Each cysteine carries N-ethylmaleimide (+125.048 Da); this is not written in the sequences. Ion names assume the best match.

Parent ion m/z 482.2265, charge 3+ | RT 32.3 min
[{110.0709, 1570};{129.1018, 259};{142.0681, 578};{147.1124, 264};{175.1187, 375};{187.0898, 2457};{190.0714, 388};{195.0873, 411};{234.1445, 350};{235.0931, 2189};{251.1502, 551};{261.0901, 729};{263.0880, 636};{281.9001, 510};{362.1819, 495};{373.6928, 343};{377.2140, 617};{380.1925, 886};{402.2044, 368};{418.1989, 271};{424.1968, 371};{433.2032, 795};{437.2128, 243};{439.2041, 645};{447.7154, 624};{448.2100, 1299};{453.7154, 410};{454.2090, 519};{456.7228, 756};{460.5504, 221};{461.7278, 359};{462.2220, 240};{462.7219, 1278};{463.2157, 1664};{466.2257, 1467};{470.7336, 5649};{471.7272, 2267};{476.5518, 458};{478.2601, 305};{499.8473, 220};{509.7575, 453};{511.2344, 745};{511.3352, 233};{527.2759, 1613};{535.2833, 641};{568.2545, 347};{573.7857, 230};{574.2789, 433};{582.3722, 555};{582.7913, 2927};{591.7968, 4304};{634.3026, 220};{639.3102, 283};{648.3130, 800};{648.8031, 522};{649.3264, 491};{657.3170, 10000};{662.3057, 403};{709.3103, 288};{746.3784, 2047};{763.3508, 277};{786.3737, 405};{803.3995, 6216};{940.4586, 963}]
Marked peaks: 110.0709 [immonium H], 175.1187 [y1], 195.0873 [int. HG], 235.0931 [a2], 251.1502 [int. LH], 261.0901 [int. ME], 263.0880 [b2], 362.1819 [int. ELH-H2O], 373.6928 [y7²⁺], 377.2140 [y3], 380.1925 [int. ELH], 402.2044 [y8²⁺], 437.2128 [int. ELHG], 461.7278 [y9-H2O²⁺], 462.2220 [y9-NH3²⁺], 470.7336 [y9²⁺], 476.5518 [prec-NH3³⁺], 478.2601 [y4], 511.2344 [int. MELH], 527.2759 [y10²⁺], 535.2833 [y5], 582.7913 [y11-H2O²⁺], 591.7968 [y11²⁺], 648.3130 [y12-H2O²⁺], 648.8031 [y12-NH3²⁺], 649.3264 [y6], 657.3170 [y12²⁺], 746.3784 [y7], 786.3737 [y8-NH3], 803.3995 [y8], 940.4586 [y9]
Best candidate: MMELHGPNGTTTR
Conf.: 0.99
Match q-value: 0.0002
Organism: Rhodotorula toruloides
Further peaks fit a co-eluting peptide: RAAIVAVEAEGETK/3 at m/z 481.93, with 147.1124 [y1], 511.3352 [b5], 582.3722 [b6], 634.3026 [y6], 763.3508 [y7]

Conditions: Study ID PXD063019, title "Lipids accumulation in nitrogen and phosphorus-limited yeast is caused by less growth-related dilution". Species listed for the study: Yarrowia lipolytica and Rhodotorula toruloides. The study tests whether lipid accumulation in nitrogen- or phosphorus-limited oleaginous yeasts comes from higher lipid biosynthetic flux or from less dilution by growth, using 13C-glucose tracing and quantitative proteomics in Rhodotorula toruloides and Yarrowia lipolytica. These runs are label-free, absolute-quantification proteomics of R. toruloides lysate spiked with the UPS2 standard and fractionated by reverse-phase HPLC. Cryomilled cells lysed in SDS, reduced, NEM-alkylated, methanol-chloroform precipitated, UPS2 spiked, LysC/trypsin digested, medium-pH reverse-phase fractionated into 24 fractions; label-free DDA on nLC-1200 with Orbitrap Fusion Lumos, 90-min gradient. Sample conditions: strain: IFO0880; material: cells; method: label-free data-dependent acquisition, Orbitrap Fusion Lumos. The digesting enzyme was trypsin. Fragmentation | HCD.